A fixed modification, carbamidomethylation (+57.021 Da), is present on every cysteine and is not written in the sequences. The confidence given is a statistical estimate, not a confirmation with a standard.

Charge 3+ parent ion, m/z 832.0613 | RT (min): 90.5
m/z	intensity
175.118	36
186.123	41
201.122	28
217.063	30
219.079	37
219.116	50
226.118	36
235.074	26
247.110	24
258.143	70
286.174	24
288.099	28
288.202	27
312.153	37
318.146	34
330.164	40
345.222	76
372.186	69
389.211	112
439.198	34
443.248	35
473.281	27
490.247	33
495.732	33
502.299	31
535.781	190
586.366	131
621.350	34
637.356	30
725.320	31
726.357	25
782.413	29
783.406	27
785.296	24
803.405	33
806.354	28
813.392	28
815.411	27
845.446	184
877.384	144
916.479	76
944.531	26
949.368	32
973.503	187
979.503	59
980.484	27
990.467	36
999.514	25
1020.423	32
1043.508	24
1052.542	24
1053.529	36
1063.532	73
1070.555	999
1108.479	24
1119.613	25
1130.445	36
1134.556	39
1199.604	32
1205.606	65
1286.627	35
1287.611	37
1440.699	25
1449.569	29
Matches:
- M(+15.99)VAGTCIGAIAM(+15.99)SEPGAGSDLQGIR (99%)
Error: -1.6 ppm | Share of listed intensity explained: 65% | Bonds covered: 16 of 24 | Measured neutral mass: 2493.162 Da | Stretches of unproven order: M1-V2, G4-G8, A11-M12, G18-D20
Peak assignments: y1 at 175.12, internal M(+15.99)S-H2O at 217.06, internal AM(+15.99) at 219.08, a2 at 219.12, internal PGA at 226.12, internal M(+15.99)S at 235.07, b2 at 247.11, y2 at 288.20, b3 at 318.15, y3 at 345.22, y4 at 473.28, y11(2+) at 535.78, y5 at 586.37, b8 at 806.35, b9-CH4SO at 813.39, y8 at 845.45, b9 at 877.38, y9 at 916.48, y10 at 973.50, b10 at 990.47, b11-H2O at 1043.51, y11-H2O at 1052.54, y11-NH3 at 1053.53, y11 at 1070.56, y12 at 1199.60, y13 at 1286.63, y15-CH4SO at 1440.70

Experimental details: Derived from Mytilus edulis. Conditions of this sample: material: digestive gland mitochondria; extract: phosphoprotein enrichment; treatment: normoxic control. Digestion enzyme: trypsin. Data were collected on Q Exactive.